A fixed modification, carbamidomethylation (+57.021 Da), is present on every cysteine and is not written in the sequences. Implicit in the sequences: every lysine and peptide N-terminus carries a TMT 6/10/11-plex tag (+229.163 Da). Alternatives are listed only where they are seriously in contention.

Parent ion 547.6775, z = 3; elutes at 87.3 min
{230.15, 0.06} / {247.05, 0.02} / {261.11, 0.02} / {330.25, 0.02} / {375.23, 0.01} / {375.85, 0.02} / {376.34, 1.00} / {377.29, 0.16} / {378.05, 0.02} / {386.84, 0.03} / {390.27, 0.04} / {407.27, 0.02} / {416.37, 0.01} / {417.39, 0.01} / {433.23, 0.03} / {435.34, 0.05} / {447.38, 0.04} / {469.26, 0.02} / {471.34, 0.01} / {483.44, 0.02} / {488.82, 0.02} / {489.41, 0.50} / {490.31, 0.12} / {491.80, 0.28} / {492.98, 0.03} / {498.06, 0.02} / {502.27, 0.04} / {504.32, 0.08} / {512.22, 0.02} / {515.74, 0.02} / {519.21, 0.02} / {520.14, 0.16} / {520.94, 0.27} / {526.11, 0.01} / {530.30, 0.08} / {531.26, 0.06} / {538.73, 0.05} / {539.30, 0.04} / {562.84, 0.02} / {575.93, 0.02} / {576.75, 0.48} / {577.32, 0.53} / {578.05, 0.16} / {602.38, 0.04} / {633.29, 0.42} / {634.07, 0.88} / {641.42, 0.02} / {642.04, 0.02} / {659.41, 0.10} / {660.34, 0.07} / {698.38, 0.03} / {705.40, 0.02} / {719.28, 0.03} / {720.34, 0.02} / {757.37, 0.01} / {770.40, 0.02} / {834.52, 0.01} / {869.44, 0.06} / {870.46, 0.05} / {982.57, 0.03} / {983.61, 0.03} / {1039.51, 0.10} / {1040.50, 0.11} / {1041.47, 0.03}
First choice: YVDYVLGILK (confidence 0.99)
Mods: only the fixed ones
Formula: C74[13C]8H131N13[15N]2O19
Calculated mass: 1639.9955 Da
Error: +9.2 ppm
Explained intensity: 54%
Bond coverage: 6 of 9
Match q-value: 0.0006
From protein: Adenylosuccinate synthetase (purA, P0A7D6)
Location: 259-268
Neutral mass: 1640.011 Da
Residues whose order the peaks leave open: Y1-Y4
Matched peaks:
376.34	y1
489.41	y2
602.38	y3
659.41	y4
330.25	y4 2+
386.84	y5 2+
770.40	b4
869.44	b5
435.34	b5 2+
982.57	b6
491.80	b6 2+
1039.51	b7
520.14	b7 2+
577.32	b8 2+
633.29	b9 2+
377.29	y1 isotope
490.31	y2 isotope

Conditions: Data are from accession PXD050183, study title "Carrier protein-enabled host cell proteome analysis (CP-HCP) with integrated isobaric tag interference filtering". The sample is from Escherichia coli. The sample: strain: DH5-alpha; material: cell lysate digest; medium: LB broth. The protein sample was treated with trypsin for digestion. Recorded with CID fragmentation (instrument: Orbitrap Fusion). The fragment scans are low resolution (about ±0.5 m/z).